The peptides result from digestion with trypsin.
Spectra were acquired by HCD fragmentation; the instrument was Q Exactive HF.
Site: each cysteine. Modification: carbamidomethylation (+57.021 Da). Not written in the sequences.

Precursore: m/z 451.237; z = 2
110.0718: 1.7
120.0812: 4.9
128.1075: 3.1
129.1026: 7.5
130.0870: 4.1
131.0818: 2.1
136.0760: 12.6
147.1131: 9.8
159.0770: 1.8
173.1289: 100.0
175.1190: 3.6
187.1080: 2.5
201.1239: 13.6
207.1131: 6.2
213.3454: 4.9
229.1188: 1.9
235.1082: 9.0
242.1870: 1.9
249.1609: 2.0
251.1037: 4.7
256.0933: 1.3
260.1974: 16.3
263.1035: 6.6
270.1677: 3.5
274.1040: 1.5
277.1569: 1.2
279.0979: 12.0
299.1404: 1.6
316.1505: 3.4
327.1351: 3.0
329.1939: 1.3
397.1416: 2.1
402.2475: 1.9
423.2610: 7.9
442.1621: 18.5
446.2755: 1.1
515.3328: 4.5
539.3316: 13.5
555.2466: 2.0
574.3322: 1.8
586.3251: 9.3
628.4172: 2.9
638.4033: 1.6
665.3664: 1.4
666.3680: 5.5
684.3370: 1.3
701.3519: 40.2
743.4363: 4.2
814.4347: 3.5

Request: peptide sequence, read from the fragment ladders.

The precursor ion at m/z 451.237 carries charge 2+, so its neutral mass is 900.459 Da.

y ladder as read from the C-terminus, with water plus a proton (19.018) as the base:
y1 147.1131: +128.0953 = K
y2 260.1974: +113.0843 = L/I
y3 423.2610: +163.0636 = Y
y4 586.3251: +163.0641 = Y
y5 701.3519: +115.0268 = D
y6 814.4347: +113.0828 = L/I
From: last y ion; to: whole peptide (MH+); difference: 87.03 = S

The b-ion series, read from the N-terminus, with a start of 1.007 (one proton):
b2 201.1239: +200.1166 = tentatively L/I + S, or T + V, order unknown
b3 316.1505: +115.0266 = D

Answer: the peptide is SLDYYLK, with calculated mass 900.459 Da. The steps do not tell L from I, so the letters chosen there are not shown by the ladders.

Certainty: 0.99
Interpreted peaks: 129.1026 (y1-18); 130.0870 (y1-17); 136.0760 (imm. Y); 147.1131 (y1); 173.1289 (a2); 201.1239 (b2); 229.1188 (internal LD); 242.1870 (y2-18); 249.1609 (internal YL-28); 251.1037 (internal DY-28); 260.1974 (y2); 277.1569 (internal YL); 279.0979 (internal DY); 299.1404 (internal YY-28); 316.1505 (b3); 327.1351 (internal YY); 423.2610 (y3); 442.1621 (internal DYY); 555.2466 (internal LDYY); 586.3251 (y4); 701.3519 (y5); 814.4347 (y6)